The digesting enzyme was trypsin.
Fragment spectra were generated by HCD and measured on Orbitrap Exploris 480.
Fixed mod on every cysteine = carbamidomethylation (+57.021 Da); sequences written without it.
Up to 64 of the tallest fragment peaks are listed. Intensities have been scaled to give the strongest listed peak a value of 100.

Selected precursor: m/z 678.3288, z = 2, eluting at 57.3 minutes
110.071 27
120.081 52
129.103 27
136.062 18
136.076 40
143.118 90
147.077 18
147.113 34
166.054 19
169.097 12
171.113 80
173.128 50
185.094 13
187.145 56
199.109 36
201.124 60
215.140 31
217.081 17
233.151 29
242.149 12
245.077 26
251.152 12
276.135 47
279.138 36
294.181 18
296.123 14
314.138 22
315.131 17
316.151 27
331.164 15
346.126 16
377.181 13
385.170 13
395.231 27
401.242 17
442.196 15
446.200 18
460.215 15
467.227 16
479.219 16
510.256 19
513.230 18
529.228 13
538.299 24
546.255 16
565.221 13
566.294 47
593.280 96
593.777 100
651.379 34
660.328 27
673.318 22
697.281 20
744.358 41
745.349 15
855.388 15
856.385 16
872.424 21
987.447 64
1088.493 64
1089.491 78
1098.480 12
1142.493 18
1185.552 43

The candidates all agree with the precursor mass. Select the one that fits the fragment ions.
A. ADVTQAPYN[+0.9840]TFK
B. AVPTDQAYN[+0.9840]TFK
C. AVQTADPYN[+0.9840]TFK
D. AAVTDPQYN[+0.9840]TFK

Which one? B, AVPTDQAYN[+0.9840]TFK.

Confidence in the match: almost certain, 99%
Peak annotations:
Imm-F	120.081
y1-H2O	129.103
Imm-Y	136.076
a2	143.118
y1	147.113
b2	171.113
y2	294.181
int PTD-H2O	296.123
int PTD	314.138
int DQA	315.131
y3	395.231
int PTDQ	442.196
y4	510.256
int PTDQA	513.230
y10++	593.280
y10++ iso1	593.777
y5	673.318
y6	744.358
y7-NH3	855.388
y7-NH3 iso1	856.385
y7	872.424
y8	987.447
y9	1088.493
y9 iso1	1089.491
y10	1185.552